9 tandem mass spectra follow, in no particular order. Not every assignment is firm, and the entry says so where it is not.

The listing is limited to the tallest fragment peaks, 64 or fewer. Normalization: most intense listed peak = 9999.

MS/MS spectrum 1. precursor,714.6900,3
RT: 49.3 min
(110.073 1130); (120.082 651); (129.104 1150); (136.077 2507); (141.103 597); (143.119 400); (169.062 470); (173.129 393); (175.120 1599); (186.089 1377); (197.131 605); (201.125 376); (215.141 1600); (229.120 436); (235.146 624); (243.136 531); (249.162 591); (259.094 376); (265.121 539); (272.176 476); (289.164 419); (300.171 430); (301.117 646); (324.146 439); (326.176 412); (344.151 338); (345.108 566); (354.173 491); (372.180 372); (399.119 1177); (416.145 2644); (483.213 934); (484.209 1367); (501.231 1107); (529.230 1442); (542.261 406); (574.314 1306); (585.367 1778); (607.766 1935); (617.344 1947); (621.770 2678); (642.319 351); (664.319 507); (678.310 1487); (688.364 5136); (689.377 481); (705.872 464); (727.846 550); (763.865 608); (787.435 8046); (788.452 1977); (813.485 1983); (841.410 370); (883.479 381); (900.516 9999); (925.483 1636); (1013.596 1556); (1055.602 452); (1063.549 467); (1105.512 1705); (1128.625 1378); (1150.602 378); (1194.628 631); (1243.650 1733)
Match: DLGDGQKANDDIIVNWVNR (90%)
Precursor error: -0.9 ppm; Residues whose order the peaks leave open: D1-L2, G3-N9, W16-V17
Peak annotations: 175.120 is y1; 186.089 is internal GQ; 201.125 is a2; 229.120 is b2; 289.164 is y2; 301.117 is internal DGQ; 344.151 is internal DDI; 345.108 is internal NDD; 416.145 is internal ANDD; 574.314 is y4; 688.364 is y5; 705.872 is y12-H2O^2; 787.435 is y6; 883.479 is y7-NH3; 900.516 is y7; 1013.596 is y8; 1128.625 is y9; 1243.650 is y10

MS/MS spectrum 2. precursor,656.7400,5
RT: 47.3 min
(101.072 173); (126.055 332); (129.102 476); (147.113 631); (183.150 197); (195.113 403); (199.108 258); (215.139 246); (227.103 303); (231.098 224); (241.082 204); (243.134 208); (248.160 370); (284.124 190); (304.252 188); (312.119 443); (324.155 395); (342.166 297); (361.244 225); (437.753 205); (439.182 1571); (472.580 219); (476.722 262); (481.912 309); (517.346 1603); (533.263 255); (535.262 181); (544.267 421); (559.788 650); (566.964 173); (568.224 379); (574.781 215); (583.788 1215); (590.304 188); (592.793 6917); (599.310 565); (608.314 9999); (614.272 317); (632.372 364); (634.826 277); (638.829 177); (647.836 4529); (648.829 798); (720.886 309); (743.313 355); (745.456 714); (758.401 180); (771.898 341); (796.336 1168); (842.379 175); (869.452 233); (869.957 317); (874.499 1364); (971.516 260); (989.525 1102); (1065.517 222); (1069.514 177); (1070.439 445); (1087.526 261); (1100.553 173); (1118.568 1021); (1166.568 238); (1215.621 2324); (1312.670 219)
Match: [Acetyl]-SGPAGRGRGGEHGPQVPLSQPPEDELDRLTK (90%)
Precursor error: +7.4 ppm; Residues whose order the peaks leave open: S1-P3, A4-E11, H12-V16, P17-Q20
Peak annotations: 101.072 is immonium Q; 129.102 is y1-H2O; 147.113 is y1; 195.113 is internal PP; 199.108 is internal PE-CO; 215.139 is internal LT; 227.103 is internal PE; 243.134 is internal EL; 248.160 is y2; 284.124 is b3; 324.155 is internal PPE; 342.166 is b11^3; 361.244 is y3; 437.753 is y7^2; 439.182 is internal PPED; 517.346 is y4; 559.788 is y9^2; 568.224 is internal PPEDE; 599.310 is y10-H2O^2; 608.314 is y10^2; 632.372 is y5; 647.836 is y11-H2O^2; 745.456 is y6; 869.452 is y15^2; 869.957 is y15^2 iso1; 874.499 is y7; 971.516 is y8-H2O; 989.525 is y8; 1100.553 is y9-H2O; 1118.568 is y9; 1215.621 is y10; 1312.670 is y11

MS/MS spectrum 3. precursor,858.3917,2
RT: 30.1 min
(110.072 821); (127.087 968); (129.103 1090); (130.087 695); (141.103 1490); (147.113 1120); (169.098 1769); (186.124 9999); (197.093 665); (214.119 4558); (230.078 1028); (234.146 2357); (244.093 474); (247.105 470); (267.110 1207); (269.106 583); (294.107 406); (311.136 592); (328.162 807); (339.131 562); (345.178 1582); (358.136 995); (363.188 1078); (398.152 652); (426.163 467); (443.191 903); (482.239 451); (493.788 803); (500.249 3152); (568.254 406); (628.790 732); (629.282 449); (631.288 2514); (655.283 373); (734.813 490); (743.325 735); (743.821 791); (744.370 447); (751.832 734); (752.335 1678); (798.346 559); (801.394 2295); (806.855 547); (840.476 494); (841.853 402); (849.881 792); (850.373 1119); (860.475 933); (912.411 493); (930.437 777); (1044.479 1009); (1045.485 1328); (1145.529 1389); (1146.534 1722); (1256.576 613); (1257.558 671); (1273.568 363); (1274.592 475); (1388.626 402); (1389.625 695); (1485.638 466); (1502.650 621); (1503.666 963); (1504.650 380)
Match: NVNDQTNEGIMHESK (99%)
Precursor error: +6.3 ppm; Residues whose order the peaks leave open: N1-V2
Peak annotations: 110.072 is immonium H; 129.103 is y1-H2O; 130.087 is y1-NH3; 147.113 is y1; 186.124 is a2; 197.093 is b2-NH3; 214.119 is b2; 230.078 is internal ND; 234.146 is y2; 244.093 is internal DQ; 267.110 is internal HE; 269.106 is internal MH; 311.136 is b3-NH3; 328.162 is b3; 345.178 is y3-H2O; 358.136 is internal NDQ; 363.188 is y3; 398.152 is internal MHE; 426.163 is b4-NH3; 443.191 is b4; 482.239 is y4-H2O; 500.249 is y4; 628.790 is y11-NH3^2; 631.288 is y5; 743.325 is y13-NH3^2; 743.821 is y13-NH3^2 iso1; 744.370 is y6; 751.832 is y13^2; 801.394 is y7; 849.881 is prec-NH3^2; 930.437 is y8; 1044.479 is y9; 1145.529 is y10; 1146.534 is y10 iso1; 1388.626 is y12; 1485.638 is y13-NH3; 1502.650 is y13; 1503.666 is y13 iso1

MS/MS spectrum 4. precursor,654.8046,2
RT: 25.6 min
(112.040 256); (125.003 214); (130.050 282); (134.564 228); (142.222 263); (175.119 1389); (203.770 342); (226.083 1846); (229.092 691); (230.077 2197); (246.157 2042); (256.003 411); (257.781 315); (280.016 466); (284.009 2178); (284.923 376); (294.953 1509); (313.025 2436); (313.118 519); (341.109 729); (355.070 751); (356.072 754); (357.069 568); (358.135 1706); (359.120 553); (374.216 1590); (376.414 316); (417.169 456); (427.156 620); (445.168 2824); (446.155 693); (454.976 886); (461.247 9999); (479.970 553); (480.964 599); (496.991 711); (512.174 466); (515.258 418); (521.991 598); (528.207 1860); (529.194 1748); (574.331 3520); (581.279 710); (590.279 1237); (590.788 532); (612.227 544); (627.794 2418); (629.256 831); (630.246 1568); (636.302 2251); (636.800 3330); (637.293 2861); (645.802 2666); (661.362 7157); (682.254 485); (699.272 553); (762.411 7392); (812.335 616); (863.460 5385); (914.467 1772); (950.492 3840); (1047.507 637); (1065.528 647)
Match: [Carbamyl]-SNNSTTSISQAR (90%)
Precursor error: -9.1 ppm; Residues whose order the peaks leave open: S1-N3
Peak annotations: 175.119 is y1; 229.092 is internal NN; 246.157 is y2; 374.216 is y3; 461.247 is y4; 574.331 is y5; 581.279 is y11-NH3^2; 630.246 is b6-H2O; 645.802 is prec-H2O^2; 661.362 is y6; 762.411 is y7; 863.460 is y8; 950.492 is y9; 1047.507 is y10-NH3

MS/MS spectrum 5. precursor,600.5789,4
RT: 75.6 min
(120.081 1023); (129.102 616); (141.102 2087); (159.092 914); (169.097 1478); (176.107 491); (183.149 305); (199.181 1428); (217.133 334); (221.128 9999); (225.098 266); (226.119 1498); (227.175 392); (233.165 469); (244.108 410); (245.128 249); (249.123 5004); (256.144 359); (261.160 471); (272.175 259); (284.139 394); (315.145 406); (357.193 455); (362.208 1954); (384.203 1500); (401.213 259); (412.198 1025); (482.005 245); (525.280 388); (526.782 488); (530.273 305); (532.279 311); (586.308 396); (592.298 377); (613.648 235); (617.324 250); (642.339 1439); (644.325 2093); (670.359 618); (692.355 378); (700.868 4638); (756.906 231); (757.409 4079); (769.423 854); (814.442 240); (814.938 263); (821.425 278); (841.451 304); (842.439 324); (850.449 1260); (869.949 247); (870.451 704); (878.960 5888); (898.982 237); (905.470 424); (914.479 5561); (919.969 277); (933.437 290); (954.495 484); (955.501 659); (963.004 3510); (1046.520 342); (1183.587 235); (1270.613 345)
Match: TFLLPAGWILSHLETYRRPE (99%)
Precursor error: +2.8 ppm; Residues whose order the peaks leave open: T1-F2, S11-H12, L13-E14, T15-R17, R18-E20
Peak annotations: 120.081 is immonium F; 141.102 is internal PA-CO; 159.092 is immonium W; 169.097 is internal PA; 199.181 is internal LL-CO; 221.128 is a2; 225.098 is internal SH; 226.119 is internal PAG; 227.175 is internal LL; 233.165 is internal FL-CO; 244.108 is internal GW; 249.123 is b2; 261.160 is internal FL; 315.145 is internal AGW; 357.193 is internal GWI; 362.208 is b3; 401.213 is y3; 412.198 is internal PAGW; 525.280 is internal PAGWI; 532.279 is y8^2; 586.308 is y14^3; 592.298 is y9-NH3^2; 642.339 is y16^3; 644.325 is y10^2; 692.355 is y11-NH3^2; 700.868 is y11^2; 757.409 is y12^2; 821.425 is y6; 841.451 is y13-H2O^2; 850.449 is y13^2; 869.949 is y14-H2O^2; 870.451 is y14-NH3^2; 878.960 is y14^2; 905.470 is y15-H2O^2; 914.479 is y15^2; 933.437 is y7-NH3; 954.495 is y16-NH3^2; 963.004 is y16^2; 1046.520 is y8-NH3; 1183.587 is y9-NH3; 1270.613 is y10-NH3

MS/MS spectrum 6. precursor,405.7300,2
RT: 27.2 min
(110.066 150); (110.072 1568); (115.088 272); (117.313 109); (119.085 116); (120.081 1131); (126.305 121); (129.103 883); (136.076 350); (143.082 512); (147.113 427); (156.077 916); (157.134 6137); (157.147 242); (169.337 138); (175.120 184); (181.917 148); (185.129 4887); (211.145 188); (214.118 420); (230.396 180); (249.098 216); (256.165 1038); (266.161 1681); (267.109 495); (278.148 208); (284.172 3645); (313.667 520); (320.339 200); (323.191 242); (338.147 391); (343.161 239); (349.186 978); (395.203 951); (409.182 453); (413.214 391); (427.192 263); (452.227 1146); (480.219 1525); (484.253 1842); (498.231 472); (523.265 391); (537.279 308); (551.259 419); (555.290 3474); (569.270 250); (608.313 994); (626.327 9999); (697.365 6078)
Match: LAAAAEHK (99%)
Precursor error: +7.3 ppm; Residues whose order the peaks leave open: none
Peak annotations: 110.072 is immonium H; 115.088 is internal AA-CO; 129.103 is y1-H2O; 143.082 is internal AA; 147.113 is y1; 157.134 is a2; 185.129 is b2; 214.118 is internal AAA; 249.098 is internal EH-H2O; 256.165 is b3; 266.161 is y2-H2O; 267.109 is internal EH; 278.148 is y5^2; 284.172 is y2; 313.667 is y6^2; 338.147 is internal AEH; 343.161 is internal AAAE; 349.186 is y7^2; 395.203 is y3-H2O; 409.182 is internal AAEH; 413.214 is y3; 484.253 is y4; 537.279 is y5-H2O; 555.290 is y5; 608.313 is y6-H2O; 626.327 is y6; 697.365 is y7

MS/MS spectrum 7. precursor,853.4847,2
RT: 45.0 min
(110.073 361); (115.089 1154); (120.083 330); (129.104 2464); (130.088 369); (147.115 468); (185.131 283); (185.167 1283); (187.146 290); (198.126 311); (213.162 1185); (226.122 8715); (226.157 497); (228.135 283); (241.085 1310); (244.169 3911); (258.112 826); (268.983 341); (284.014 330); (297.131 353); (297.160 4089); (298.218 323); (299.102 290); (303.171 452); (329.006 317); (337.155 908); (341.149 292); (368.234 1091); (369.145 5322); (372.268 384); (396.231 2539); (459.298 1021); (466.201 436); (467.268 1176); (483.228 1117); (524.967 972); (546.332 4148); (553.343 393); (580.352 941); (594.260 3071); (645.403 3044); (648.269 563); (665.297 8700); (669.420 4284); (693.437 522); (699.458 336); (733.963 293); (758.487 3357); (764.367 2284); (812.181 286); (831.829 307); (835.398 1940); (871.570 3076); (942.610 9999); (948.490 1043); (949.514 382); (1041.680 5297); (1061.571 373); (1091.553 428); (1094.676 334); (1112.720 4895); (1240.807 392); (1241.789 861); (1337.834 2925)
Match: [Gln->pyro-Glu]-QEQPQAVALLVSSKPK (99%)
Precursor error: +8.1 ppm; Residues whose order the peaks leave open: Q1-E2
Peak annotations: 129.104 is y1-H2O; 130.088 is y1-NH3; 147.115 is y1; 185.131 is internal AL; 185.167 is internal LV-CO; 198.126 is internal QP-CO; 213.162 is internal LV; 226.122 is internal QP; 226.157 is y2-H2O; 241.085 is b2; 244.169 is y2; 258.112 is internal EQ; 297.160 is internal PQA; 298.218 is internal ALL; 303.171 is internal SSK; 341.149 is a3; 369.145 is b3; 372.268 is y3; 396.231 is internal PQAV; 459.298 is y4; 466.201 is b4; 467.268 is internal PQAVA; 483.228 is internal EQPQ; 546.332 is y5; 580.352 is internal PQAVAL; 594.260 is b5; 645.403 is y6; 648.269 is b6-NH3; 665.297 is b6; 669.420 is y13^2; 758.487 is y7; 764.367 is b7; 835.398 is b8; 871.570 is y8; 942.610 is y9; 948.490 is b9; 1041.680 is y10; 1061.571 is b10; 1112.720 is y11; 1337.834 is y13

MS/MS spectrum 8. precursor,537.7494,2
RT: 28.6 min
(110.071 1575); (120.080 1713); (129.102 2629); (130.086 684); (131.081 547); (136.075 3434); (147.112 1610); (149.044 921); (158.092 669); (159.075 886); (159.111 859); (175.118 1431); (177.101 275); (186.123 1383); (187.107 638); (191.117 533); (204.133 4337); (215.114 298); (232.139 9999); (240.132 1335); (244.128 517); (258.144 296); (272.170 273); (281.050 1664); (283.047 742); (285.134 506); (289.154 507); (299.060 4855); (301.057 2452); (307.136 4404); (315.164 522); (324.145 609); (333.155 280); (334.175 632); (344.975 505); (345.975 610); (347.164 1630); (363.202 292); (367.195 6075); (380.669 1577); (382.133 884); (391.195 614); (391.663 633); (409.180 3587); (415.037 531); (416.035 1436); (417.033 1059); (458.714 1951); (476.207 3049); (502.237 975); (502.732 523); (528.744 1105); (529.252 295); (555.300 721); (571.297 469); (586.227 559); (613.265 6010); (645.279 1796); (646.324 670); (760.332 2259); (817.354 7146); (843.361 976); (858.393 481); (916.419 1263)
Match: ASVGFHEDGR (99%)
Precursor error: -4.4 ppm; Residues whose order the peaks leave open: A1-S2
Peak annotations: 110.071 is immonium H; 120.080 is immonium F; 131.081 is a2; 158.092 is y1-NH3; 159.075 is b2; 159.111 is internal SV-CO; 175.118 is y1; 187.107 is internal SV; 215.114 is y2-NH3; 232.139 is y2; 240.132 is b3-H2O; 244.128 is internal SVG; 258.144 is b3; 285.134 is internal FH; 307.136 is y5^2; 315.164 is b4; 347.164 is y3; 380.669 is y6^2; 382.133 is internal HED; 391.195 is internal SVGF; 409.180 is y7^2; 458.714 is y8^2; 476.207 is y4; 528.744 is prec-H2O^2; 613.265 is y5; 760.332 is y6; 817.354 is y7; 843.361 is b8; 916.419 is y8

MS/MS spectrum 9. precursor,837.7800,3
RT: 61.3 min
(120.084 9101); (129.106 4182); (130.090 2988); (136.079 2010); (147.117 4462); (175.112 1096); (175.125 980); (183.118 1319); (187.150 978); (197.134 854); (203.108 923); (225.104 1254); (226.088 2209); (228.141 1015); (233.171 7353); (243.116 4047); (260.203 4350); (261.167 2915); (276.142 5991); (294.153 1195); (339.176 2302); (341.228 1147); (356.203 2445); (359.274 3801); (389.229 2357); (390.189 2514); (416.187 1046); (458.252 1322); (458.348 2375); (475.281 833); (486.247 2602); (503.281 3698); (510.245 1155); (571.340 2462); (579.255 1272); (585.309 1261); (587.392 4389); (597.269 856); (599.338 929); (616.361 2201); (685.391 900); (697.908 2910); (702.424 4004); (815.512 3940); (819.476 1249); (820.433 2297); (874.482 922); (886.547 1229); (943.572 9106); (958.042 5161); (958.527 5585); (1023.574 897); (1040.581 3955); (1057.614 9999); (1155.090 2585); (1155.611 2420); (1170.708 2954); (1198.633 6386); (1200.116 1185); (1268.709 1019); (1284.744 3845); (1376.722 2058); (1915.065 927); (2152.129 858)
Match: LDHRC[Carbamidomethyl]RIFQNLDGALDEVVLK (60%)
Peak annotations: 1040.581 is y10-H2O

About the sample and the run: This sample is of Homo sapiens origin. Fragmentation technique: HCD.